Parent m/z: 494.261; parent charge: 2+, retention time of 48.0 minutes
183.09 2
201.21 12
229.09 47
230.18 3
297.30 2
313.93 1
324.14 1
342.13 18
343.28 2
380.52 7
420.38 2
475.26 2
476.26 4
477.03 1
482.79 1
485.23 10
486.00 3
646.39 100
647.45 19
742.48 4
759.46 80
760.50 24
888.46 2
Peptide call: VEIPESWK (prob. 0.98)
Mods: none; Formula: C46H70N10O14; Matched intensity: 94%; Protein match: Pyruvate:ferredoxin oxidoreductase (SAMN02745229_01393, A0A1M5XY24); Protein positions: 614-621; Measured neutral mass: 986.507 Da; Residues the ladder does not order: P4-E5, S6-K8
Interpreted peaks:
  201.21 a2
  229.09 b2
  342.13 b3
  380.52 y6²⁺
  420.38 y3
  485.23 precursor-H2O²⁺
  646.39 y5
  647.45 y5 iso1
  742.48 y6-NH3
  759.46 y6
  760.50 y6 iso1
  888.46 y7

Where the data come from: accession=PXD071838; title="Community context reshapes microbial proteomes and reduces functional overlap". Protease: trypsin. The method of fragmentation was CID. Fragment masses are of low resolution, good to about 0.5 m/z.